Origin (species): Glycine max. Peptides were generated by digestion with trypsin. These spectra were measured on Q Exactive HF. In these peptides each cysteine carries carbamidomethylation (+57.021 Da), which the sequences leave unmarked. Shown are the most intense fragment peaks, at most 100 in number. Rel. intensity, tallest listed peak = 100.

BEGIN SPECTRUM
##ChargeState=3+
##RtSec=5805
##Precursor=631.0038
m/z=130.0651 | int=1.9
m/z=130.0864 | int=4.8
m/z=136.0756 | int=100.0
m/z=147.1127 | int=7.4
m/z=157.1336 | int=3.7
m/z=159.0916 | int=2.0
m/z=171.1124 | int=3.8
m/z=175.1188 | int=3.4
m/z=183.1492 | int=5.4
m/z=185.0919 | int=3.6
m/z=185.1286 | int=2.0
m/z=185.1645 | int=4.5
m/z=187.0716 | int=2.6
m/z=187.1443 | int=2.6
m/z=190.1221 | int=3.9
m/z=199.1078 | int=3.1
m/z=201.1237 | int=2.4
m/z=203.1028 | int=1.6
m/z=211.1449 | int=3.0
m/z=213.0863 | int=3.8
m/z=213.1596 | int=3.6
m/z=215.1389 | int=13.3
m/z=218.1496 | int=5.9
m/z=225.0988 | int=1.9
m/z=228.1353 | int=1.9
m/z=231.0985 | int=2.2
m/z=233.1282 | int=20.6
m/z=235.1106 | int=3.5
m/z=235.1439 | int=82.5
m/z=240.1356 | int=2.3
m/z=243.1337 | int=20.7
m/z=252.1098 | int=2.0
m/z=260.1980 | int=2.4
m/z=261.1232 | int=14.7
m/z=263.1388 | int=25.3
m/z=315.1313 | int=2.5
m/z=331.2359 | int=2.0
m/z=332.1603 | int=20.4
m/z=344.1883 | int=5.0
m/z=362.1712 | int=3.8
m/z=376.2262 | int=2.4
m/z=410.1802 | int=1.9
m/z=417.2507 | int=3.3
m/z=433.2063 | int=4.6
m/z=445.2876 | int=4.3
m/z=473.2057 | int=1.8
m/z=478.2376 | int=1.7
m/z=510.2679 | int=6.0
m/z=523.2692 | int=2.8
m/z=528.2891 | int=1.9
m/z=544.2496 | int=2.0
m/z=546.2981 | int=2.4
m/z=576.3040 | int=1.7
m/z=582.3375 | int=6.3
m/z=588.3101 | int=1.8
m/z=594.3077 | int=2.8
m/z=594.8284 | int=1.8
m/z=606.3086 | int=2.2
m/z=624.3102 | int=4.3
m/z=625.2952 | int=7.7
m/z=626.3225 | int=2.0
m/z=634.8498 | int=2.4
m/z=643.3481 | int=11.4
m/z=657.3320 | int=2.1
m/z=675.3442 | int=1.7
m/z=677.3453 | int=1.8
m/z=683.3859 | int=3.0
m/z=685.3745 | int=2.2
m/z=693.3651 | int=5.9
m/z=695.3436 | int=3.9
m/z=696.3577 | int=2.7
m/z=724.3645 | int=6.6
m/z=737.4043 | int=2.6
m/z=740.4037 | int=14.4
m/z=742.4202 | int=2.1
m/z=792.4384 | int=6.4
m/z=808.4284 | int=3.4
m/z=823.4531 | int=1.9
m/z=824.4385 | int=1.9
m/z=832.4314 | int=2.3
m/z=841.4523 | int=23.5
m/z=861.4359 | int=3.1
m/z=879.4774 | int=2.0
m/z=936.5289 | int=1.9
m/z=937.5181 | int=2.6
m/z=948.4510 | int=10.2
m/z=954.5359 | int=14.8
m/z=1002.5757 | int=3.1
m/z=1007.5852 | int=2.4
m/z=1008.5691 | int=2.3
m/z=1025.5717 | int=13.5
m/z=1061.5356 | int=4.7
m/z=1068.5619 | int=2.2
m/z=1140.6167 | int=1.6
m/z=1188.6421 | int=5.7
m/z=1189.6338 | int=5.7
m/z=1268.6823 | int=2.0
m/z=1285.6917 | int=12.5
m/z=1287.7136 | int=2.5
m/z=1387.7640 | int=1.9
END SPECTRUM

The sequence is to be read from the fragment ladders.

The 3+ precursor ion, m/z 631.0038, has neutral mass 1889.990 Da.

y series, read from the C-terminus, starting from water plus a proton (19.018):
y1 147.1127: +128.0949 = K
y2 218.1496: +71.0369 = A
y3 331.2359: +113.0863 = L/I
y5 582.3375: +251.1016 = a gap that may be H + N (this step gives no order)
y6 683.3859: +101.0484 = T
y7 740.4037: +57.0178 = G
y8 841.4523: +101.0486 = T
y9 954.5359: +113.0836 = L/I
y10 1025.5717: +71.0358 = A
y11 1188.6421: +163.0704 = Y
y12 1285.6917: +97.0496 = P
Remainder from the last y ion to MH+: 605.31 = a gap (residues unknown)

From the N-terminus, the b series, with one proton (1.007) as its origin:
b2 263.1388: +262.1315 = a gap that may be V + Y (this step gives no order)
b3 376.2262: +113.0874 = L/I
b5 606.3086: +230.0824 = a gap that may be E + T (this step gives no order)

Partial sequence: (262.1315 Da)L(230.0824 Da)PYALTGT(251.1016 Da)LAK. L stands for leucine or isoleucine, which have the same mass.

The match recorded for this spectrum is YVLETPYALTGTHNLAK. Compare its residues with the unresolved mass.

262.1315 = YV (calculated 262.132)
230.0824 = ET (calculated 230.090)
251.1016 = HN (calculated 251.102)
Calculated mass 1889.989 Da; observed 1889.990 Da.

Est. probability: 99%
Peak labels:
130.0864: y1-17
136.0756: imm Y
147.1127: y1
157.1336: internal-AL-28
171.1124: internal-TP-28
185.1286: internal-AL
185.1645: internal-VL-28
187.1443: internal-LT-28
199.1078: internal-TP
201.1237: y2-17
203.1028: internal-ET-28
213.0863: internal-ET-18
213.1596: internal-VL
215.1389: internal-LT
218.1496: y2
228.1353: internal-NL
231.0985: internal-ET
233.1282: internal-PY-28
235.1439: a2
243.1337: internal-LE
252.1098: internal-HN
261.1232: internal-PY
263.1388: b2
331.2359: y3
332.1603: internal-PYA
362.1712: internal-TPY
376.2262: b3
410.1802: internal-GTHN
433.2063: internal-TPYA
582.3375: y5
588.3101: b5-18
594.8284: y11^2+
606.3086: b5
643.3481: y12^2+
683.3859: y6
740.4037: y7
841.4523: y8
936.5289: y9-18
937.5181: y9-17
954.5359: y9
1025.5717: y10
1188.6421: y11
1285.6917: y12